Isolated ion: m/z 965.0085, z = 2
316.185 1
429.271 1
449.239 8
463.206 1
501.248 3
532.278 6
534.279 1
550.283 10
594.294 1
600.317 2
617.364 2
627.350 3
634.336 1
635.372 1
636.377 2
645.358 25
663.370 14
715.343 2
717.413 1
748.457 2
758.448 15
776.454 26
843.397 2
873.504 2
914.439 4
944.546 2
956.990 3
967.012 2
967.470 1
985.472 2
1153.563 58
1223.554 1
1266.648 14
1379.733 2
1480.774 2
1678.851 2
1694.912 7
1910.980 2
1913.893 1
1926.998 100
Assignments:
y3 +YYR: 501.248
y4 +V: 600.317
y5 +D: 715.343
y6 +Q: 843.397
y7 +A: 914.439
y8 +A: 985.472
y10 +PA: 1153.563
y11 +L: 1266.648
y12 +I: 1379.733
y13 +T: 1480.774
y14 +K(+86.04): 1694.912
b3 +SFK(+86.04): 449.239
b4 +T: 550.283
b5 +I: 663.370
b6 +L: 776.454
b7 +P: 873.504
b8 +A: 944.546
y8-18: 967.470
b4-18: 532.278
b5-18: 645.358
b6-18: 758.448
a5: 635.372
a6: 748.457
internal K(+86.04)T: 316.185
internal K(+86.04)TI: 429.271
Best match: SFK(+86.04)TILPAAAQDVYYR, probability 90%
PTMs: hydroxyisobutyrylation on K3; Molecular formula: C90H137N21O26; Matched intensity: 63%; Cleavages seen: 12 of 15; Protein: Dolichyl-diphosphooligosaccharide--protein glycosyltransferase subunit 1 (Rpn1, Q91YQ5); Residues: 280-295; Observed mass: 1928.002 Da

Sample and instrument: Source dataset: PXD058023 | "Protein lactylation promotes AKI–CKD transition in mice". The analysed material came from Mus musculus. Protease used: trypsin. What were the spectra measured on? timsTOF Pro. Peaks come from MaxQuant's processed lists, in which most multiply charged fragments are given as 1+.